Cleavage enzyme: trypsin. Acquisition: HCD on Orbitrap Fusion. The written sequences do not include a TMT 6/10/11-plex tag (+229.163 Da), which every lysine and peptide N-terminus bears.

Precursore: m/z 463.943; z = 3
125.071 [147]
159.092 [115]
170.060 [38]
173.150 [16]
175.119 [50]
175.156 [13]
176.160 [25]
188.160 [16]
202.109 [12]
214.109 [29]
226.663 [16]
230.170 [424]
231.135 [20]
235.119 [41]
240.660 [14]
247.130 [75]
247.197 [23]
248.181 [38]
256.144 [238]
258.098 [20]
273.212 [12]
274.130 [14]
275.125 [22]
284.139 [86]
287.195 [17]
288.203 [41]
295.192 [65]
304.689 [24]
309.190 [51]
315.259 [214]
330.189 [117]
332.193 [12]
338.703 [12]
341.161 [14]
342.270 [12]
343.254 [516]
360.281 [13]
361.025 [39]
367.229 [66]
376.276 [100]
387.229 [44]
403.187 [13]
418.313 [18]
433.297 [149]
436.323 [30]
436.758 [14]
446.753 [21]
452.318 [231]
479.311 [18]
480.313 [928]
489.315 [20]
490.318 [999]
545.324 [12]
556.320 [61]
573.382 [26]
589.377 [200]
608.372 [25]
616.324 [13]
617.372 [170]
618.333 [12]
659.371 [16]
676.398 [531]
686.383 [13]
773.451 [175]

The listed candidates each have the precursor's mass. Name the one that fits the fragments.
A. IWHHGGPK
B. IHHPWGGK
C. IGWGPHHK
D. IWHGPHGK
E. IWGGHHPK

B, IHHPWGGK. b and y ions matched in the spectrum: 2 for A, 12 for B, 2 for C, 3 for D and 2 for E.

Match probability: 0.99
Peaks accounted for:
y3: 490.318
b2: 480.313
y4: 676.398
b1: 343.254
cleaved tag: 230.170
int. PW-CO: 256.144
a2: 452.318
a1: 315.259
a3: 589.377
y5: 773.451
b3: 617.372
y2: 433.297
y4-NH3(2+): 330.189
immonium W: 159.092
y1: 376.276
int. PW: 284.139
int. HH-CO: 247.130
b3(2+): 309.190
y5(2+): 387.229
int. HP: 235.119
int. HH: 275.125
y4-NH3: 659.371
int. PWG: 341.161
b2(2+): 240.660
y4(2+): 338.703